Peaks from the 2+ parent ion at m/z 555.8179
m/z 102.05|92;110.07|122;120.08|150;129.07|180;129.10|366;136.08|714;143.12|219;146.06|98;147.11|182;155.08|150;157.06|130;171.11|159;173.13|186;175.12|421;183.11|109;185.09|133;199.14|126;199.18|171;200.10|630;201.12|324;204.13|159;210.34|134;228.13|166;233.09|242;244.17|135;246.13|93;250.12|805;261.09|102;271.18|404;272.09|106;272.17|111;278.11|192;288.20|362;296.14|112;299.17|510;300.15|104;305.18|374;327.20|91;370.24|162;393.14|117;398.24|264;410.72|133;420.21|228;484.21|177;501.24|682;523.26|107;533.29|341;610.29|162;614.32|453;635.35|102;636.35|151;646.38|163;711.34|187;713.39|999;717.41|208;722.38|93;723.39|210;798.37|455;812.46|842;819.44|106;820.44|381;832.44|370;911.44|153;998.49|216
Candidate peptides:
* AGAVVVLPNDR, probability 0.99
Modified residues: none
Formula: C48H83N15O15
Theoretical neutral mass: 1109.6193 Da
Explained intensity: 37%
Backbone bonds with an ion: 7 of 10
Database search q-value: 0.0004
Protein match: dCMP deaminase (LOC116304817, A0A6P8ITV8)
Assigned peaks: y1 (175.12) | y4 (501.24) | y5 (614.32) | y6 (713.39) | y7 (812.46) | b2 (129.07) | b3 (200.10) | b4 (299.17) | b5 (398.24) | y4-NH3 (484.21) | a4 (271.18) | a5 (370.24) | GAV internal (228.13) | GAVV internal (327.20)
Likely interfering peptide: ISISTSGGSFR [z=2] - b2 (201.12) | y5 (523.26) | y6 (610.29) | y7 (711.34) | y8 (798.37) | y10 (998.49)

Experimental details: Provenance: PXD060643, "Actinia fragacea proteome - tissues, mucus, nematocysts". Derived from Actinia fragacea. Sample details: material: nematocysts; extract: SDT buffer protein extract, trypsin digest. Proteolysis: trypsin. The mass spectrometer used for acquisition was Q Exactive HF.